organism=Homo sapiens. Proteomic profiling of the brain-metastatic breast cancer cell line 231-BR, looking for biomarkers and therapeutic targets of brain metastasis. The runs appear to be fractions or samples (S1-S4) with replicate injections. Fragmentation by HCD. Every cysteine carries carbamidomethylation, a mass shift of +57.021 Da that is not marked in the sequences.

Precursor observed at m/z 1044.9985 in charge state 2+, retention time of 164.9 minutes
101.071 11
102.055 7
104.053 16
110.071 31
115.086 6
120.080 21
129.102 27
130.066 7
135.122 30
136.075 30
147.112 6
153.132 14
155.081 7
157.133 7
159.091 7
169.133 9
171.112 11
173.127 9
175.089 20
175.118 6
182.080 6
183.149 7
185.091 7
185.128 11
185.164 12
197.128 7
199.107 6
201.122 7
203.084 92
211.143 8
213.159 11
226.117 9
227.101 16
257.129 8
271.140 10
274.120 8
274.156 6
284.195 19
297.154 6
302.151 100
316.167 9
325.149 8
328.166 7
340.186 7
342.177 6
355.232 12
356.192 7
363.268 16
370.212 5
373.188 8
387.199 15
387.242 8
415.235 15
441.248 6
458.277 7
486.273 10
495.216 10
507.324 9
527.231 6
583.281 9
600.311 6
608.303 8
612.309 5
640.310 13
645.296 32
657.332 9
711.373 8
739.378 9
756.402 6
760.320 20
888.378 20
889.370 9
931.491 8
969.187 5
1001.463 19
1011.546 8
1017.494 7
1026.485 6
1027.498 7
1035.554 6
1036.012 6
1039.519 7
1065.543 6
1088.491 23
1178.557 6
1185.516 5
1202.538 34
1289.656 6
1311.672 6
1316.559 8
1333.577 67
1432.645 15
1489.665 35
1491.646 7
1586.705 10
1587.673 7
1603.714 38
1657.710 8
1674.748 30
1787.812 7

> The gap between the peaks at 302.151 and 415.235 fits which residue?
The peaks are 113.084 apart, matching leucine or isoleucine (L/I) with residue mass 113.084.

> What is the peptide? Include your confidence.
MAVLANGVMNSLQDRYGSY
Certainty: confident, 99%

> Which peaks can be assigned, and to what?
- y1, 182.080
- y5, 645.296
- y6, 760.320
- y7, 888.378
- y8, 1001.463
- y9, 1088.491
- y10, 1202.538
- y11, 1333.577
- y12, 1432.645
- y13, 1489.665
- y14, 1603.714
- y15, 1674.748
- b2, 203.084
- b3, 302.151
- b4, 415.235
- b5, 486.273
- b6, 600.311
- b7, 657.332
- b8, 756.402
- y10-NH3, 1185.516
- y11-NH3, 1316.559
- y15-NH3, 1657.710
- b7-NH3, 640.310
- b8-NH3, 739.378
- a2, 175.089
- a3, 274.156
- a4, 387.242
- a5, 458.277
- int. LA-CO, 157.133
- int. AV, 171.112
- int. SL-CO, 173.127
- int. LA, 185.128
- int. VL-CO, 185.164
- int. SL, 201.122
- int. VL, 213.159
- int. NGV, 271.140
- int. AVL, 284.195
- int. ANGV, 342.177
- int. AVLA, 355.232
- int. LANG, 356.192
- imm(Q), 101.071
- imm(M), 104.053
- imm(Y), 136.075